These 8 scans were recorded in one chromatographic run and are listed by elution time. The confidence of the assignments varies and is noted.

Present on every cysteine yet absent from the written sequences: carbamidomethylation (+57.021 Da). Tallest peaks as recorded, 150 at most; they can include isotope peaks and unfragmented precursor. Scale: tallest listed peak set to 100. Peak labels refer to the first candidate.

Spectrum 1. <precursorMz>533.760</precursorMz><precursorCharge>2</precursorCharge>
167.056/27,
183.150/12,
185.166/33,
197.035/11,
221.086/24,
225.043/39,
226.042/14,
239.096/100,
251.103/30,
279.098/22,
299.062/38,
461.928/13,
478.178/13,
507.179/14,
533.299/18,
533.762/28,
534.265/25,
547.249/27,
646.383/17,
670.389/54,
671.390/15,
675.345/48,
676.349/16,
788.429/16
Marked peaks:
- 547.249: y4
- 675.345: y5
- 788.429: y6
- 279.098: b2
- 251.103: a2
- 533.762: p++
- 534.265: p++ isotope
- 676.349: y5 isotope
Top hit: DYIKEENR, probability 90%
Formula: C45H71N13O17 | Monoisotopic mass: 1065.5091 Da | Intensity explained: 32% | Organism: Aquifex aeolicus

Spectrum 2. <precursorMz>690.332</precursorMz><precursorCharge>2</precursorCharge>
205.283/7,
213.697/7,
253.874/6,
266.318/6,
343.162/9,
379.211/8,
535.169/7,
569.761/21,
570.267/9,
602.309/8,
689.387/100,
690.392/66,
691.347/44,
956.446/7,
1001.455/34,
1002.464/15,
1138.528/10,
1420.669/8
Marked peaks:
- 1001.455: y8
- 1138.528: y9
- 569.761: y9++
- 379.211: b3
- 570.267: y9++ isotope
- 1002.464: y8 isotope
Top hit: IQHPENDEEIR, probability 60%

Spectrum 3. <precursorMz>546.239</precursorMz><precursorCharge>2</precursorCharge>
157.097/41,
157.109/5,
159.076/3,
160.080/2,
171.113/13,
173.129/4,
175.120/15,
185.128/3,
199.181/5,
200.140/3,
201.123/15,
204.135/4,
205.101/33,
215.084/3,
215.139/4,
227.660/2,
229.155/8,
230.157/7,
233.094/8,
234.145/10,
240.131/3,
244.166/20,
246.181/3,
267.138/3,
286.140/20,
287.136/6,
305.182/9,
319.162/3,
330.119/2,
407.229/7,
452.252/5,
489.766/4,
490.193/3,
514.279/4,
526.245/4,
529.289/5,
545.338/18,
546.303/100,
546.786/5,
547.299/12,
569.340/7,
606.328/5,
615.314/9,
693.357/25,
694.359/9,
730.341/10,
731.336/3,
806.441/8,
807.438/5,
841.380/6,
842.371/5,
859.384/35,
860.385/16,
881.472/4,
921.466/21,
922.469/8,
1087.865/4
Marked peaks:
- 234.145: y2
- 305.182: y3
- 452.252: y4
- 615.314: y5
- 730.341: y6
- 859.384: y7
- 233.094: b2
- 841.380: y7-H2O
- 215.084: b2-H2O
- 205.101: a2
- 860.385: y7 isotope
Top hit: TMEDYFASK, probability 99%
Formula: C48H70N10O17S | Monoisotopic mass: 1090.4641 Da | Intensity explained: 24% | Organism: Aquifex aeolicus
Likely co-fragmented peptide: GIDISAQYPK, 2+, precursor 546.29. Ions: b2 171.113, y2 244.166, b3 286.140, y3 407.229, y5 606.328, y6 693.357, y7 806.441, y8 921.466

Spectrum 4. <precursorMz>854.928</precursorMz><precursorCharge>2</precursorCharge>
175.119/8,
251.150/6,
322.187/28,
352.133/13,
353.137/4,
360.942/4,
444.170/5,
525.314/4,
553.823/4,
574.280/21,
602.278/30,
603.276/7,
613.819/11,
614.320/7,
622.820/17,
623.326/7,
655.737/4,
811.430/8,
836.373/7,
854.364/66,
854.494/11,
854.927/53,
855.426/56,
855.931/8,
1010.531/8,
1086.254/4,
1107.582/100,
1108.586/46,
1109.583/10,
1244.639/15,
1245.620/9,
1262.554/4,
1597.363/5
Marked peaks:
- 175.119: y1
- 811.430: y7
- 1010.531: y9
- 1107.582: y10
- 1244.639: y11
- 622.820: y11++
- 352.133: b3
- 602.278: b5
- 613.819: y11-H2O++
- 574.280: a5
- 854.927: p++
- 251.150: int IH
- 353.137: b3 isotope
- 603.276: b5 isotope
- 614.320: y11-H2O++ isotope
- 623.326: y11++ isotope
- 855.426: p++ isotope
- 855.931: p++ 2nd isotope
- 1108.586: y10 isotope
- 1109.583: y10 2nd isotope
Top hit: YGMIHPAQSTTFTVR, probability 90%
Formula: C76H117N21O22S | Monoisotopic mass: 1707.8403 Da | Intensity explained: 74% | Organism: Aquifex aeolicus

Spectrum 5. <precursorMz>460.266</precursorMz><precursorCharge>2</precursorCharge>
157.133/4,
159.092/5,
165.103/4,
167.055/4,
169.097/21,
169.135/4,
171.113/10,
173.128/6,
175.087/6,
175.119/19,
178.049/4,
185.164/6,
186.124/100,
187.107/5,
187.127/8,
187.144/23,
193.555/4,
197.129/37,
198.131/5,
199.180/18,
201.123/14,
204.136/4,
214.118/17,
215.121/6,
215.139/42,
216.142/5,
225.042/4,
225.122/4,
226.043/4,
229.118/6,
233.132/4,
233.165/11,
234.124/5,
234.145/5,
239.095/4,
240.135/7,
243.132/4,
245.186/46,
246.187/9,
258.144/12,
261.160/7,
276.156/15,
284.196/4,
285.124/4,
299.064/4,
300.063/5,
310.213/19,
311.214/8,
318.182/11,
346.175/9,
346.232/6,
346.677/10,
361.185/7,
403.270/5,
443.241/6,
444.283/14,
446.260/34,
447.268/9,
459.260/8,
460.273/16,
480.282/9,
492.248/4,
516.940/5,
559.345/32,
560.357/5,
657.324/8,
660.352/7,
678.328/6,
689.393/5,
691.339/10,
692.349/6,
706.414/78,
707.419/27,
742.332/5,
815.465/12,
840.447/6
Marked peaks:
- 276.156: y2
- 446.260: y4
- 559.345: y5
- 706.414: y6
- 214.118: b2
- 361.185: b3
- 258.144: y2-H2O
- 689.393: y6-NH3
- 186.124: a2
- 284.196: int LGL
- 318.182: int FLG
- 187.127: a2 isotope
- 215.121: b2 isotope
- 447.268: y4 isotope
- 707.419: y6 isotope
Top hit: NVFLGLEK, probability 98%
Formula: C43H70N10O12 | Monoisotopic mass: 918.5175 Da | Intensity explained: 39% | Organism: Aquifex aeolicus

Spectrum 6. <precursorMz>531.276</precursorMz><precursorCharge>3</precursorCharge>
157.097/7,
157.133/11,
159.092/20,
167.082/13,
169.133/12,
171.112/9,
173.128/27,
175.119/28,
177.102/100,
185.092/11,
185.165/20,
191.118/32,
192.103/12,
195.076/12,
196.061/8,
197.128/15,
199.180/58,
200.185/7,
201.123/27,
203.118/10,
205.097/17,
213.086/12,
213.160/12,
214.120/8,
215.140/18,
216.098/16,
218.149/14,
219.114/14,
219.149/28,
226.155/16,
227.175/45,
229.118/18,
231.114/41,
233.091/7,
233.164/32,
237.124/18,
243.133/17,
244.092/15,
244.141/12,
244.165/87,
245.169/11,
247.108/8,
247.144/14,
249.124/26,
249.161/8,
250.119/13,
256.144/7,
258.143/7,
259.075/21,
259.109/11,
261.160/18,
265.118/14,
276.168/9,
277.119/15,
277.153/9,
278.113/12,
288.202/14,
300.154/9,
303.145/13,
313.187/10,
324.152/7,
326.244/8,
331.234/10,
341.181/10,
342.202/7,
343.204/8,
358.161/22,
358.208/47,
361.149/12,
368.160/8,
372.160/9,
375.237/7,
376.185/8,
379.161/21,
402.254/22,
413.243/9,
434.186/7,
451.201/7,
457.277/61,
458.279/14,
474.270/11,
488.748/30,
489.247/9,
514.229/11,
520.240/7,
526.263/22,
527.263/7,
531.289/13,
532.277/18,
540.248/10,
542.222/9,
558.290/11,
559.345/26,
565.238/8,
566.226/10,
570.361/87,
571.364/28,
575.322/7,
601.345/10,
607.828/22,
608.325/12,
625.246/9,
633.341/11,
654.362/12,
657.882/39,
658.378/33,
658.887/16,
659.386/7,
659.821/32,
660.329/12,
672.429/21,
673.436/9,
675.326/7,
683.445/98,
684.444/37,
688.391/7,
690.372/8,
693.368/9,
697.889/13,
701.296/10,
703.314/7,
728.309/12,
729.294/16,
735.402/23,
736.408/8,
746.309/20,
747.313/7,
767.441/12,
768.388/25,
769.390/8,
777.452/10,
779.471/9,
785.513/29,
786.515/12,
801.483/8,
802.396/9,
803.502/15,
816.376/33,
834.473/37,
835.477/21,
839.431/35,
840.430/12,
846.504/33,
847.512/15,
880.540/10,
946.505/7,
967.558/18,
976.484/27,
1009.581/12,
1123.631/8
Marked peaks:
- 244.165: y2
- 358.208: y3
- 457.277: y4
- 570.361: y5
- 683.445: y6
- 846.504: y7
- 1009.581: y8
- 205.097: b2
- 368.160: b3
- 746.309: b6
- 226.155: y2-H2O
- 341.181: y3-NH3
- 451.201: b4-H2O
- 565.238: b5-H2O
- 566.226: b5-NH3
- 728.309: b6-H2O
- 729.294: b6-NH3
- 177.102: a2
- 326.244: int LIV
- 361.149: int YTN-H2O
- 379.161: int YTN
- 542.222: int YTNY
- 245.169: y2 isotope
- 458.279: y4 isotope
- 571.364: y5 isotope
- 684.444: y6 isotope
- 747.313: b6 isotope
- 847.512: y7 isotope
Top hit: GFYTNYYLIVNPK, probability 99%
Formula: C78H110N16O20 | Monoisotopic mass: 1590.8082 Da | Intensity explained: 30% | Organism: Aquifex aeolicus

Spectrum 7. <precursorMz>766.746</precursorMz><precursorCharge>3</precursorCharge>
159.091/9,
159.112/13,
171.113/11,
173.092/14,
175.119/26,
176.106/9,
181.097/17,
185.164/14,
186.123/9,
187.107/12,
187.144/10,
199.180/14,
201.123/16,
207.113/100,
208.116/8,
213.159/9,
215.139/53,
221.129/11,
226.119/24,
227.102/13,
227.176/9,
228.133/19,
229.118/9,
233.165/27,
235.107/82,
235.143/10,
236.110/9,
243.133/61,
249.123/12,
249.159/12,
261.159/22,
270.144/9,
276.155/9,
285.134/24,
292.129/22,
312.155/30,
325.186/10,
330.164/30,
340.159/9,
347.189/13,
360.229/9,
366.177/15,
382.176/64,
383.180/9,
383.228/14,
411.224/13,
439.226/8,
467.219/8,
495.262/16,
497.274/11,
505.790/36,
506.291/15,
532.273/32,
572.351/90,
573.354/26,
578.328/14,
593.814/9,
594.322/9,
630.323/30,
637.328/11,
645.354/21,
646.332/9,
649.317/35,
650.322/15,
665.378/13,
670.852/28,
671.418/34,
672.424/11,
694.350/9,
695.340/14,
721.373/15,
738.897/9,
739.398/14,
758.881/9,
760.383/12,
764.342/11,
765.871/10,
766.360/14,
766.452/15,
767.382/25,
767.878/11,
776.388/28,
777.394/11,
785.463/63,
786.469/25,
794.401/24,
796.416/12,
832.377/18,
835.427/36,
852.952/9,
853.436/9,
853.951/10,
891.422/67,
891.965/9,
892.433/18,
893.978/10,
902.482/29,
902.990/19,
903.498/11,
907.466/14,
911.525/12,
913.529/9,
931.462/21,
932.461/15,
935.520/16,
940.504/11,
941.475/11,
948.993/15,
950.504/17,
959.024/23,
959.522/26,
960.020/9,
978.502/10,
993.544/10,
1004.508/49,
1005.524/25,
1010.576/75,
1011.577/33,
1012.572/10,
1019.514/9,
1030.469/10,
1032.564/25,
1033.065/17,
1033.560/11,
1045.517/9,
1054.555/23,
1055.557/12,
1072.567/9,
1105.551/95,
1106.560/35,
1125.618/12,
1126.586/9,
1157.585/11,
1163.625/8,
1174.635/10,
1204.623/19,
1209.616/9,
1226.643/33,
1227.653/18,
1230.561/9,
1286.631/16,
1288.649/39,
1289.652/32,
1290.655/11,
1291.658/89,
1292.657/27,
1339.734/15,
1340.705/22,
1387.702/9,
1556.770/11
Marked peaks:
- 175.119: y1
- 572.351: y5
- 671.418: y6
- 785.463: y7
- 913.529: y8
- 1010.576: y9
- 505.790: y9++
- 1125.618: y10
- 1226.643: y11
- 1339.734: y12
- 738.897: y13++
- 796.416: y14++
- 852.952: y15++
- 902.482: y16++
- 959.024: y17++
- 1032.564: y18++
- 235.107: b2
- 382.176: b3
- 495.262: b4
- 594.322: b5
- 1072.567: b9
- 1288.649: b11
- 993.544: y9-NH3
- 497.274: y9-NH3++
- 1209.616: y11-NH3
- 893.978: y16-NH3++
- 950.504: y17-NH3++
- 941.475: b8-H2O
- 1054.555: b9-H2O
- 207.113: a2
- 312.155: int ITD-H2O
- 330.164: int ITD
- 340.159: int PQN
- 360.229: int FIV
- 366.177: int IDH
- 439.226: int PQNV
- 208.116: a2 isotope
- 236.110: b2 isotope
- 383.180: b3 isotope
- 506.291: y9++ isotope
- 573.354: y5 isotope
- 672.424: y6 isotope
- 739.398: y13++ isotope
- 786.469: y7 isotope
- 902.990: y16++ isotope
- 903.498: y16++ 2nd isotope
- 959.522: y17++ isotope
- 960.020: y17++ 2nd isotope
- 1011.577: y9 isotope
- 1012.572: y9 2nd isotope
- 1033.065: y18++ isotope
- 1033.560: y18++ 2nd isotope
- 1055.557: b9-H2O isotope
- 1227.653: y11 isotope
- 1289.652: b11 isotope
- 1290.655: b11 2nd isotope
Top hit: SFFIVIDHITDPQNVGNLLR, probability 99%
Formula: C105H164N28O30 | Monoisotopic mass: 2297.2168 Da | Intensity explained: 44% | Organism: Aquifex aeolicus

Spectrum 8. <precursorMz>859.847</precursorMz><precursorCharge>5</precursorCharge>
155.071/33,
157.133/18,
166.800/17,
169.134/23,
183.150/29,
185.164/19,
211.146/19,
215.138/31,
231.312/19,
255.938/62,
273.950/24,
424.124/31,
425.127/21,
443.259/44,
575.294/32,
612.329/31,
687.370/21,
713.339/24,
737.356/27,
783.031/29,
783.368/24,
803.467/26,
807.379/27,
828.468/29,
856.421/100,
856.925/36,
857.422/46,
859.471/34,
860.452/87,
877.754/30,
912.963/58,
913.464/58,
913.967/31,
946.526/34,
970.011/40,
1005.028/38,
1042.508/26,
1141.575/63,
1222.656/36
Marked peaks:
- 443.259: y5
- 1141.575: y11
- 856.421: y16++
- 912.963: y17++
- 1005.028: y19++
- 946.526: b9
- 1222.656: b11
- 856.925: y16++ isotope
- 857.422: y16++ 2nd isotope
- 913.464: y17++ isotope
- 913.967: y17++ 2nd isotope
Top hit: GPNIKPLPEFEPLPETIEGEVALIVEDNITTDHIMPAGAK, probability 60%

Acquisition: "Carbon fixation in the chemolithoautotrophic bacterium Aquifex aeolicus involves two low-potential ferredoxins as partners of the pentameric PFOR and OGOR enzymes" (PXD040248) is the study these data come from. organism=Aquifex aeolicus. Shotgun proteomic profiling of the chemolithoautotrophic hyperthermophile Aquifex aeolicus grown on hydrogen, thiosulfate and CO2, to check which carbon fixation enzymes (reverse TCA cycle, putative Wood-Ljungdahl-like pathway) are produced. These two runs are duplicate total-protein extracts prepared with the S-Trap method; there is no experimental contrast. Sample details: strain: VF5; material: cells; medium: SME mineral medium with thiosulfate under H2/CO2; time: late exponential phase; extract: total protein extract (5% SDS), S-Trap digestion. Digestion enzyme: trypsin. The fragmentation method was HCD, and the measurements were made on Q Exactive.